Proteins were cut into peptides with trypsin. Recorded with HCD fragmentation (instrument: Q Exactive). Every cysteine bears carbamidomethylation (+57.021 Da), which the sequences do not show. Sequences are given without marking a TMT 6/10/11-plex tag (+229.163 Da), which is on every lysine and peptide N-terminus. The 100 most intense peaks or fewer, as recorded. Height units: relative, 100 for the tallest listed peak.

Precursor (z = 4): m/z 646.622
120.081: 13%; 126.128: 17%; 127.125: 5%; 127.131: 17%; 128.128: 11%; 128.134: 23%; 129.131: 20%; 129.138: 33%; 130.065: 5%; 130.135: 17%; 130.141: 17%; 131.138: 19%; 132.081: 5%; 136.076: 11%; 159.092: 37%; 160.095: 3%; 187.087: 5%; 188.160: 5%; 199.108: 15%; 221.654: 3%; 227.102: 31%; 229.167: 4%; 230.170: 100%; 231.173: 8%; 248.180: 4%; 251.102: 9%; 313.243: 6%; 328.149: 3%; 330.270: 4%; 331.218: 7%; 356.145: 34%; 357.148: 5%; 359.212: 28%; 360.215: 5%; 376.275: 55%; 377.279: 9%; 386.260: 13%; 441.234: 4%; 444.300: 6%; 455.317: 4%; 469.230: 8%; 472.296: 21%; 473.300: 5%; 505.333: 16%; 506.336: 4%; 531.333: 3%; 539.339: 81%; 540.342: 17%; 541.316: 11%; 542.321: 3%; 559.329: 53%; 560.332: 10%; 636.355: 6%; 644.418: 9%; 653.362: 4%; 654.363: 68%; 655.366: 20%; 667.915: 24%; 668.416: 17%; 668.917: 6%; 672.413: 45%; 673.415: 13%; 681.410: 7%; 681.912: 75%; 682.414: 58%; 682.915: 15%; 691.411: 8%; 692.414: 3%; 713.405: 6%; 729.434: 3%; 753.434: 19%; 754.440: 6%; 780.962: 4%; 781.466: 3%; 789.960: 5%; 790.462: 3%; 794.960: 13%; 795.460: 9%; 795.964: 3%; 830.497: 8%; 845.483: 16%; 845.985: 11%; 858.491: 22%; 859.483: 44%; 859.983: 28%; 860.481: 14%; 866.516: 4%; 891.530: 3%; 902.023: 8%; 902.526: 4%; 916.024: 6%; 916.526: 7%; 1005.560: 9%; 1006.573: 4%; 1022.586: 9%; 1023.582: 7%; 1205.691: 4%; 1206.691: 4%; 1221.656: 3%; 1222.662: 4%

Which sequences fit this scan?
EISLWFKPEELVDYK [secure, 99%]

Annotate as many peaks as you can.
120.081: immonium F | 126.128: reporter ion | 127.125: reporter ion | 127.131: reporter ion | 128.128: reporter ion | 128.134: reporter ion | 129.131: reporter ion | 129.138: reporter ion | 130.135: reporter ion | 130.141: reporter ion | 131.138: reporter ion | 136.076: immonium Y | 159.092: immonium W | 160.095: immonium W isotope | 199.108: internal PE-CO | 227.102: internal PE | 230.170: whole tag | 231.173: whole tag isotope | 331.218: a1 | 356.145: internal PEE | 357.148: internal PEE isotope | 359.212: b1 | 360.215: b1 isotope | 376.275: y1 | 377.279: y1 isotope | 444.300: a2 | 455.317: internal KP | 469.230: internal PEEL | 472.296: b2 | 473.300: b2 isotope | 505.333: internal FK | 506.336: internal FK isotope | 531.333: a3 | 539.339: y2 | 540.342: y2 isotope | 541.316: b3-H2O | 542.321: b3-H2O isotope | 559.329: b3 | 560.332: b3 isotope | 636.355: y3-H2O | 644.418: a4 | 654.363: y3 | 655.366: y3 isotope | 672.413: b4 | 673.415: b4 isotope | 681.912: b7²⁺ | 682.414: b7²⁺ isotope | 682.915: b7²⁺ 2nd isotope | 691.411: internal WFK | 692.414: internal WFK isotope | 713.405: internal KPEE | 753.434: y4 | 754.440: y4 isotope | 780.962: y9-H2O²⁺ | 781.466: y9-H2O²⁺ isotope | 789.960: y9²⁺ | 790.462: y9²⁺ isotope | 794.960: b9²⁺ | 795.460: b9²⁺ isotope | 795.964: b9²⁺ 2nd isotope | 830.497: a5 | 858.491: b5 | 859.483: b10²⁺ | 859.983: b10²⁺ isotope | 860.481: b10²⁺ 2nd isotope | 866.516: y5 | 916.024: b11²⁺ | 916.526: b11²⁺ isotope | 1005.560: b6 | 1221.656: y8 | 1222.662: y8 isotope